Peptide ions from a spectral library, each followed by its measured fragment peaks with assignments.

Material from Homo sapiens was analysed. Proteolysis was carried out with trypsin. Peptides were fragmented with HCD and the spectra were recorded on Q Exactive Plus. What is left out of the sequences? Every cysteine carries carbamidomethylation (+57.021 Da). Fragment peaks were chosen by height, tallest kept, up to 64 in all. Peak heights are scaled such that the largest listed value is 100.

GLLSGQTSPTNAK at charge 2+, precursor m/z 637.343
-----
101.072 = 20.2 imm Q
110.072 = 39.5
120.081 = 40.2
127.087 = 46.3
129.066 = 11.4
129.102 = 39.4 y1-H2O
130.087 = 18.2 y1-NH3
136.076 = 15.6
143.118 = 94.0 a2
147.113 = 41.7 y1
157.061 = 19.7
157.134 = 12.5
159.077 = 11.6
159.092 = 7.2
171.113 = 59.6 b2
173.128 = 18.0
175.072 = 13.1
175.090 = 46.9
175.119 = 39.0
201.123 = 44.3 y2-NH3
203.085 = 42.3
218.150 = 14.5 y2
228.098 = 26.2
229.118 = 37.4
239.176 = 14.0
244.165 = 20.5
273.119 = 7.2 int(SGQ)
284.197 = 29.5 b3
300.155 = 31.1
315.130 = 12.8
332.194 = 13.0 y3
371.230 = 17.5 b4
389.719 = 11.5
412.232 = 12.1
443.224 = 13.1 y9-H2O++
467.747 = 15.8
503.293 = 7.2
530.294 = 70.8 y5
588.310 = 26.9
604.339 = 14.3
605.351 = 11.4
614.289 = 11.5
617.325 = 48.5 y6
620.307 = 13.2
705.387 = 13.3
706.389 = 13.4
716.368 = 18.9
718.373 = 56.9 y7
792.421 = 31.2
793.423 = 41.6
803.407 = 14.2
806.426 = 14.0
829.408 = 12.2 y8-NH3
842.425 = 22.9
846.436 = 13.1 y8
860.419 = 48.8
903.451 = 60.3 y9
934.486 = 13.3
940.490 = 26.7
971.463 = 34.1
990.483 = 100.0 y10
1027.522 = 35.1
1070.537 = 17.4
1103.578 = 17.6 y11
-----
Probability correct: 99%

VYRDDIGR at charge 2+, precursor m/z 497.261
-----
101.071 = 8.8
102.055 = 7.2
104.053 = 19.7
110.071 = 34.5
112.087 = 14.8 imm R-NH3
113.071 = 4.5
115.087 = 8.6
116.070 = 4.1
120.081 = 27.1
129.066 = 7.0
129.102 = 100.0
130.086 = 37.5
136.076 = 44.9 imm Y
141.065 = 8.8
147.113 = 35.0
152.446 = 3.5
157.108 = 8.5 y1-H2O
158.092 = 21.2 y1-NH3
159.076 = 8.2
159.091 = 4.4
175.119 = 73.0 y1
187.071 = 6.4
197.164 = 4.6
201.123 = 5.1
215.113 = 7.0 y2-NH3
217.081 = 6.5
225.159 = 4.2
232.521 = 4.4
235.106 = 5.5
235.143 = 23.7 a2
244.295 = 4.0
254.156 = 4.8
263.108 = 3.7
263.140 = 5.0 b2
275.171 = 5.6
276.101 = 6.3
288.859 = 4.6
328.199 = 3.7 y3-NH3
335.149 = 22.9
345.183 = 5.1
345.225 = 89.4 y3
358.174 = 4.6
439.210 = 5.1 y7-NH3++
442.201 = 6.3
460.248 = 8.1 y4
467.754 = 4.6
488.251 = 17.5 precursor-H2O++
488.745 = 7.4 precursor-NH3++
521.211 = 5.1
534.272 = 4.7 b4
575.285 = 10.8 y5
609.264 = 4.3
623.808 = 6.6
649.296 = 75.2 b5
680.338 = 9.5
705.314 = 7.3
714.347 = 17.3 y6-NH3
715.336 = 5.1
727.332 = 6.4
762.371 = 7.7 b6
819.403 = 7.4 b7
830.352 = 5.7
837.412 = 8.0
877.404 = 18.7 y7-NH3
-----
Probability correct: 99%